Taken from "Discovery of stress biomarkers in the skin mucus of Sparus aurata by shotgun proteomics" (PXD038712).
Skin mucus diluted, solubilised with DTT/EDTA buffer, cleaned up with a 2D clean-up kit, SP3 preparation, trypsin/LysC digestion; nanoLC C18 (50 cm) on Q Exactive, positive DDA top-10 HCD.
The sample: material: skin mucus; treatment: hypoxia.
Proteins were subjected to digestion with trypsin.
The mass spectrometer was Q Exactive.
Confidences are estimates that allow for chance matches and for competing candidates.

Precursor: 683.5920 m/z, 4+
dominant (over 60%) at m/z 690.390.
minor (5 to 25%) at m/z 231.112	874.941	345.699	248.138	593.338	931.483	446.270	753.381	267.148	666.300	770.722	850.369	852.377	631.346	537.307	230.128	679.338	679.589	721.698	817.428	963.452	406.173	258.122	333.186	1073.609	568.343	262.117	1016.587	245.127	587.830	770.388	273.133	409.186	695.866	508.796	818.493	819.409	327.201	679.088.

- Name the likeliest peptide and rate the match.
  QFFFNWLDKDESTGPTKPFITGR (99%)

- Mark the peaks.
  690.390 [y6]; 874.941 [y16(2+)]; 345.699 [y6(2+)]; 248.138 [a2]; 593.338 [y5]; 931.483 [y17(2+)]; 446.270 [y4]; 753.381 [y14(2+)]; 666.300 [b5-H2O]; 770.722 [y20(3+)+i]; 852.377 [b6-H2O]; 631.346 [y12(2+)]; 537.307 [y10(2+)]; 679.338 [parent-NH3(4+)]; 679.589 [parent-NH3(4+)+i]; 817.428 [y15(2+)]; 406.173 [b3-NH3]; 258.122 [b2-H2O]; 333.186 [y3]; 1073.609 [y10]; 262.117 [internal FN]; 1016.587 [y9]; 245.127 [internal PF]; 587.830 [y11(2+)]; 770.388 [y20(3+)]; 409.186 [internal FFN]; 695.866 [y13(2+)]; 508.796 [y9(2+)]; 819.409 [y21(3+)]; 327.201 [internal PTK]; 679.088 [parent-H2O(4+)]